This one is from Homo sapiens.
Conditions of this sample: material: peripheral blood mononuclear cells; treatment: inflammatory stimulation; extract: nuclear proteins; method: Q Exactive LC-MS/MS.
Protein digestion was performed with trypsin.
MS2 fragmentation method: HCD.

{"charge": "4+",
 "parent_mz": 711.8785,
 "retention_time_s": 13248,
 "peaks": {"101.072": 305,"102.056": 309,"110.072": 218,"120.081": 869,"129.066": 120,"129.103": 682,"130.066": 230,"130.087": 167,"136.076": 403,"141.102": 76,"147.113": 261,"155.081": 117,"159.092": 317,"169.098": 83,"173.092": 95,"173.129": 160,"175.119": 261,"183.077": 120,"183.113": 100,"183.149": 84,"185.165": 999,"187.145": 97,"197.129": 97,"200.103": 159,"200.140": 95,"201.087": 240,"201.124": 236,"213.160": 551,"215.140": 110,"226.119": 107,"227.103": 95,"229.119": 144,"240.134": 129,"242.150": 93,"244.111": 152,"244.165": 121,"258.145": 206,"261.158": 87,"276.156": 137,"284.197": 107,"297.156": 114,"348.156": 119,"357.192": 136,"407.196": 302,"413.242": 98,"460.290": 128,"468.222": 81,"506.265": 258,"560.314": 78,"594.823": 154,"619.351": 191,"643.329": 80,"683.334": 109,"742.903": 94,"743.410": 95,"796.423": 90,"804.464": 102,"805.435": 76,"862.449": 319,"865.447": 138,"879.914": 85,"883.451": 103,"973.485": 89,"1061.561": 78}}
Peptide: LVAEFPEKEAQLSLVEAQGWLVMEK (confident)
Elemental formula: C130H206N30O39S; Intensity explained: 71%; Backbone bonds with an ion: 12 of 24; Protein's organism: Homo sapiens; Observed mass: 2843.485 Da; Residues the ladder does not order: L1-V2, P6-E16, A17-Q18
Assignments:
ion	m/z
a2+	185.165
imm F	120.081
y1-H2O+	129.103
b2+	213.160
y7+	862.449
imm W	159.092
imm E	102.056
imm Q	101.072
y3+	407.196
y1+	147.113
y4+	506.265
AE internal	201.087
LS internal	201.124
y2-NH3++	130.066
y2-H2O+	258.145
y5+	619.351
y1-NH3+	130.087
LS-CO internal	173.129
AQ internal	200.103
GW internal	244.111
VE internal	229.119
y2+	276.156
GWL internal	357.192
AE-H2O internal	183.077
AEF internal	348.156
PEKEAQ internal	683.334
b3+	284.197
LS-H2O internal	183.113
b4+	413.242
AE-CO internal	173.092
PE internal	227.103
QL internal	242.150
y8-NH3+	973.485
b5+	560.314
y9+	1061.561
y6+	805.435